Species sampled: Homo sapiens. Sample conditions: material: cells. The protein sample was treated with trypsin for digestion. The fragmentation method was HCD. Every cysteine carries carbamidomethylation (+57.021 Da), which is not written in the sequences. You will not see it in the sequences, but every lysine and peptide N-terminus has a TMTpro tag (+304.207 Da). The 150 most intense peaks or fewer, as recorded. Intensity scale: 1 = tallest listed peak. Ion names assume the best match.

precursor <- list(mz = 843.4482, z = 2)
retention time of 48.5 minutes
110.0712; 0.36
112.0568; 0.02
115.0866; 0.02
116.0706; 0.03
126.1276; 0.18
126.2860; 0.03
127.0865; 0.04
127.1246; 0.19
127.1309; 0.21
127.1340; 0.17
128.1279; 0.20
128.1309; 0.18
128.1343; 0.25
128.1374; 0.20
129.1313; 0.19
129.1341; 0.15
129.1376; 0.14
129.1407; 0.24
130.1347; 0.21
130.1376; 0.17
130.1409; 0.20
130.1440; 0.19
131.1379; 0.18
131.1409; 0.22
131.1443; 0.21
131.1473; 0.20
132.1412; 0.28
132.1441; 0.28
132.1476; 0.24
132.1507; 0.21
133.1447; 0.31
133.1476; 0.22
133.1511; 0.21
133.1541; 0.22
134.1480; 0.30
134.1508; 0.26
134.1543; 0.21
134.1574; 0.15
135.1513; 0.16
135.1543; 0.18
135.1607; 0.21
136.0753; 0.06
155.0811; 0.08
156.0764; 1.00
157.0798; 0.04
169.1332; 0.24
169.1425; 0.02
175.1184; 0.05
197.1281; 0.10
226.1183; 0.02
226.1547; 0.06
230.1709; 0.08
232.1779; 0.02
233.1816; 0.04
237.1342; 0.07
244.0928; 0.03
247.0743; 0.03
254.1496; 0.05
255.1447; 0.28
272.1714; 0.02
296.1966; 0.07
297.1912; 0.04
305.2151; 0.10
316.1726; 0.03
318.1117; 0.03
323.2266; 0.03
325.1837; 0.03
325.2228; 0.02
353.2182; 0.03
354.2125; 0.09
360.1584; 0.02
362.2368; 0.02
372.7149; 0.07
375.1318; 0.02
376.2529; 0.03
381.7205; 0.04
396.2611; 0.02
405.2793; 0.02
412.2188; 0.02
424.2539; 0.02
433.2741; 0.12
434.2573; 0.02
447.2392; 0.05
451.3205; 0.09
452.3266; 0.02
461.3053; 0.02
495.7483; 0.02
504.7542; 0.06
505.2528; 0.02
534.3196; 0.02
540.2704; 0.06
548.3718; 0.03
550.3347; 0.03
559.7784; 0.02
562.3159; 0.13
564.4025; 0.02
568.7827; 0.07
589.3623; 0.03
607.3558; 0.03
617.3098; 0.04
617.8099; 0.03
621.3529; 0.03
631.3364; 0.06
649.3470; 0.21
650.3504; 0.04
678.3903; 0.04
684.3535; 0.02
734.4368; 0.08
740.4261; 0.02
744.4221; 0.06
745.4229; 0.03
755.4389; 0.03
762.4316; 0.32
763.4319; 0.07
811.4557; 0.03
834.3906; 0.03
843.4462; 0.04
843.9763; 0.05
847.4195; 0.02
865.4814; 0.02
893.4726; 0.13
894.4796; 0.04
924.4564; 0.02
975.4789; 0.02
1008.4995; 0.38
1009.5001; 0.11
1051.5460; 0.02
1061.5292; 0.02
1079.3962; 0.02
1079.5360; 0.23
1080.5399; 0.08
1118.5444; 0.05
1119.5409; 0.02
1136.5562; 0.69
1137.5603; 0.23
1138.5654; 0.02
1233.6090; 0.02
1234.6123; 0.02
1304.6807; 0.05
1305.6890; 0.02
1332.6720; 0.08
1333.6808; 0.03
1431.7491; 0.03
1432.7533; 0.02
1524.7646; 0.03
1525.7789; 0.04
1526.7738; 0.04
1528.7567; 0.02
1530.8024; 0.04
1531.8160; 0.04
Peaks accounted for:
| m/z | ion |
|---|---|
| 156.0764 | y1 +H |
| 255.1447 | y2 +V |
| 354.2125 | y3 +V |
| 550.3347 | y5 +PV |
| 607.3558 | y6 +G |
| 678.3903 | y7 +A |
| 924.4564 | y9 +MD |
| 433.2741 | b1 +Q |
| 562.3159 | b2 +E |
| 649.3470 | b3 +S |
| 762.4316 | b4 +I |
| 893.4726 | b5 +M |
| 1008.4995 | b6 +D |
| 1079.5360 | b7 +A |
| 1136.5562 | b8 +G |
| 1233.6090 | b9 +P |
| 1332.6720 | b10 +V |
| 1431.7491 | b11 +V |
| 1530.8024 | b12 +V |
| 237.1342 | y2-H2O |
| 631.3364 | b3-H2O |
| 744.4221 | b4-H2O |
| 1061.5292 | b7-H2O |
| 1118.5444 | b8-H2O |
| 405.2793 | a1 |
| 534.3196 | a2 |
| 621.3529 | a3 |
| 734.4368 | a4 |
| 865.4814 | a5 |
| 1051.5460 | a7 |
| 1304.6807 | a10 |
| 843.4462 | precursor++ |
| 127.0865 | int. GP-CO |
| 155.0811 | int. GP |
| 169.1332 | int. PV-CO |
| 197.1281 | int. PV |
| 226.1183 | int. AGP |
| 244.0928 | int. DAG |
| 247.0743 | int. MD |
| 254.1496 | int. GPV |
| 296.1966 | int. PVV |
| 318.1117 | int. MDA |
| 353.2182 | int. GPVV |
| 360.1584 | int. IMD |
| 375.1318 | int. MDAG |
| 110.0712 | imm(H) |
| 305.2151 | whole tag |
| 126.1276 | tag reporter |
| 127.1246 | tag reporter |
| 127.1309 | tag reporter |
| 127.1340 | tag reporter |
| 128.1279 | tag reporter |
| 128.1309 | tag reporter |
| 128.1343 | tag reporter |
| 128.1374 | tag reporter |
| 129.1313 | tag reporter |
| 129.1341 | tag reporter |
| 129.1376 | tag reporter |
| 129.1407 | tag reporter |
| 130.1347 | tag reporter |
| 130.1376 | tag reporter |
| 130.1409 | tag reporter |
| 130.1440 | tag reporter |
| 131.1379 | tag reporter |
| 131.1409 | tag reporter |
| 131.1443 | tag reporter |
| 131.1473 | tag reporter |
| 132.1412 | tag reporter |
| 132.1441 | tag reporter |
| 132.1476 | tag reporter |
| 132.1507 | tag reporter |
| 133.1447 | tag reporter |
| 133.1476 | tag reporter |
| 133.1511 | tag reporter |
| 133.1541 | tag reporter |
| 134.1480 | tag reporter |
| 134.1508 | tag reporter |
| 134.1543 | tag reporter |
| 134.1574 | tag reporter |
| 135.1513 | tag reporter |
| 135.1543 | tag reporter |
| 135.1607 | tag reporter |
| 157.0798 | y1 isotope |
| 650.3504 | b3 isotope |
| 745.4229 | b4-H2O isotope |
| 763.4319 | b4 isotope |
| 894.4796 | b5 isotope |
| 1009.5001 | b6 isotope |
| 1080.5399 | b7 isotope |
| 1119.5409 | b8-H2O isotope |
| 1137.5603 | b8 isotope |
| 1138.5654 | b8 2nd isotope |
| 1234.6123 | b9 isotope |
| 1305.6890 | a10 isotope |
| 1333.6808 | b10 isotope |
| 1432.7533 | b11 isotope |
| 1531.8160 | b12 isotope |
Proposed sequence: QESIMDAGPVVVH (confidence 99%)
Mods: only the fixed ones; Formula: C67[13C]7H121N17[15N]2O23S; Error: +2.3 ppm; Intensity explained: 89%; Bonds covered: 12 of 12; From protein: Tyrosine-protein phosphatase non-receptor type 11 (PTPN11, Q06124); Neutral mass: 1684.882 Da; Cleavage: one end was not made by the enzyme